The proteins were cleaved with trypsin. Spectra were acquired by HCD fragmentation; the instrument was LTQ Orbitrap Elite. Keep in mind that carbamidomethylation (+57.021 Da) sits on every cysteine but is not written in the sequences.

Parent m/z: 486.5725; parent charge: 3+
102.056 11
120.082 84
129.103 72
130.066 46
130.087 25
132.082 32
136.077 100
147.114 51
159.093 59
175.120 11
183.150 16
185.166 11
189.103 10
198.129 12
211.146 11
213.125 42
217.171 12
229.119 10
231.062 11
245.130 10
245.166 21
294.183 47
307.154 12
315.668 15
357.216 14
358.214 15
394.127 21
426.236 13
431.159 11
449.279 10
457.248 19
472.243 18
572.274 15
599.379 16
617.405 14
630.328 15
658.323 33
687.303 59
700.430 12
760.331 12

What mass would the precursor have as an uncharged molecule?
Subtract 1.00728 from the m/z and multiply the result by 3: 1456.696 Da.

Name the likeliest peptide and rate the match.
KVEDWIDDYFK - 99%

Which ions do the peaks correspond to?
m/z 102.056: immonium E
m/z 120.082: immonium F
m/z 129.103: y1-H2O
m/z 130.087: y1-NH3
m/z 136.077: immonium Y
m/z 147.114: y1
m/z 159.093: immonium W
m/z 211.146: b2-NH3
m/z 229.119: int(VE)
m/z 231.062: int(DD)
m/z 294.183: y2
m/z 357.216: b3
m/z 394.127: int(DDY)
m/z 431.159: int(EDW)
m/z 457.248: y3
m/z 472.243: b4
m/z 572.274: y4
m/z 630.328: a5
m/z 658.323: b5
m/z 687.303: y5